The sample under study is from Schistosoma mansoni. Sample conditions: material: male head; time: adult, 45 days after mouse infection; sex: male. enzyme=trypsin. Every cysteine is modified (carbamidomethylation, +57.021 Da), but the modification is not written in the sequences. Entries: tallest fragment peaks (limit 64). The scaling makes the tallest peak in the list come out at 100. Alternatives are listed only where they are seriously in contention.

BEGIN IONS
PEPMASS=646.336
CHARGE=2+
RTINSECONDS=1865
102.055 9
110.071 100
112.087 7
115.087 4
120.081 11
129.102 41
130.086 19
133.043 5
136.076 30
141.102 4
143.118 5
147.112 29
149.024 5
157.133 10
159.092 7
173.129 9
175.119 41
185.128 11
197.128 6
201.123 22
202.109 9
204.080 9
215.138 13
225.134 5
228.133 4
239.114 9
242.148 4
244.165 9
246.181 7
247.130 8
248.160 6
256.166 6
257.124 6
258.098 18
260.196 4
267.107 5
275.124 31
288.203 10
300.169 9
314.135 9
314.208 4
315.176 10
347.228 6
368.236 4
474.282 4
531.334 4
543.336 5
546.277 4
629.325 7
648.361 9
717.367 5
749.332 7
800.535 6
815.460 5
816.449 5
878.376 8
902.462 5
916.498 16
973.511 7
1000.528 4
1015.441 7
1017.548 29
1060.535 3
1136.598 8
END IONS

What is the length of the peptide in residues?
A total of 11 residues.

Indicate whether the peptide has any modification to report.
None.

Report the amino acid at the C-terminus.
It is arginine (R).

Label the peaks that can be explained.
y1 +R 175.119
y4 +WNA 546.277
y8 916.498
y9 +T 1017.548
b2 +HH 275.124
y9-NH3 1000.528
y10-H2O 1136.598
a2 247.130
imm H 110.071
imm R-NH3 112.087
imm W 159.092

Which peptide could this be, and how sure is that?
1) HHTTGLVWNAR | 0.99